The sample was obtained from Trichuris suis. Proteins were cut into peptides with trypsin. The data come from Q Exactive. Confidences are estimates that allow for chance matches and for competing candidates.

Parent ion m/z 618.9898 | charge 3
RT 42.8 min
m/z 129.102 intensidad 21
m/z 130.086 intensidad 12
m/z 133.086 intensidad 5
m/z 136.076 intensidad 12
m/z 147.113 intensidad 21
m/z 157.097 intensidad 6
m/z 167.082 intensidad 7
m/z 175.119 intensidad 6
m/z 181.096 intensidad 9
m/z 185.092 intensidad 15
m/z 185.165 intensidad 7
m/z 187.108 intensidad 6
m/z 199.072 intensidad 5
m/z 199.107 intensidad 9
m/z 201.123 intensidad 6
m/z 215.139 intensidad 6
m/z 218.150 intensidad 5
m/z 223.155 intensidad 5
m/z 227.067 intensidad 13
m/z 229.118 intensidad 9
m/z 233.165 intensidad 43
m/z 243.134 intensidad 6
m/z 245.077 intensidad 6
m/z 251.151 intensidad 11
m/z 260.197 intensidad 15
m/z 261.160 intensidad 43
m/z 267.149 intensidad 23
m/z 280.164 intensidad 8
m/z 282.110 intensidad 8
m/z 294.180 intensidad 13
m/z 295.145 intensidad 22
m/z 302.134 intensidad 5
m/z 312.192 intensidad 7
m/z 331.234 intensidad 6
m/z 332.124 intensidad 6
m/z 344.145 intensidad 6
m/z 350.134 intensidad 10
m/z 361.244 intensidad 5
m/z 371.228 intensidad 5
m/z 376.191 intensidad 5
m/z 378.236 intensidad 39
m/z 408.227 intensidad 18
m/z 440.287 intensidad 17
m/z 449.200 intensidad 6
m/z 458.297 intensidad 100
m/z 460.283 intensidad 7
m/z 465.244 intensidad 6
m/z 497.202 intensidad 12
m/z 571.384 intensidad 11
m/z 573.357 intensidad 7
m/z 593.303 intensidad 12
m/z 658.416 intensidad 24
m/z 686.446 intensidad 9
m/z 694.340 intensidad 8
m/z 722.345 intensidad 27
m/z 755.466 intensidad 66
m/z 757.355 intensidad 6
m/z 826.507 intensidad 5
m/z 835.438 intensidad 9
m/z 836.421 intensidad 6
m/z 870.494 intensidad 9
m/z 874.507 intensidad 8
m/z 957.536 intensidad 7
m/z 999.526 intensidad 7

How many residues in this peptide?
16 residues.

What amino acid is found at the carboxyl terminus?
K, that is, lysine.

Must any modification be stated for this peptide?
Modifications to report: none.

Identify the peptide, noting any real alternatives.
LFFFSDVEDPSIPTIK
Match probability: 0.99

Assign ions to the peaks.
147.113 is y1, 260.197 is y2, 361.244 is y3, 458.297 is y4, 571.384 is y5, 658.416 is y6, 755.466 is y7, 378.236 is y7^2+, 870.494 is y8, 261.160 is b2, 408.227 is b3, 757.355 is b6, 129.102 is y1-H2O, 130.086 is y1-NH3, 440.287 is y4-H2O, 233.165 is a2, 157.097 is internal PS-CO, 167.082 is internal PS-H2O, 181.096 is internal PT-H2O, 185.092 is internal PS, 199.107 is internal PT, 201.123 is internal SI, 215.139 is internal TI, 227.067 is internal ED-H2O, 229.118 is internal VE, 245.077 is internal ED, 267.149 is internal FF-CO, 294.180 is internal IPT-H2O, 295.145 is internal FF, 302.134 is internal SDV, 312.192 is internal IPT, 332.124 is internal FSD-H2O, 344.145 is internal DVE, 350.134 is internal FSD, 449.200 is internal FSDV, 497.202 is internal FFSD

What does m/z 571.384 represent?
It is y5 at m/z 571.384: the last 5 residues (IPTIK), charge 1+.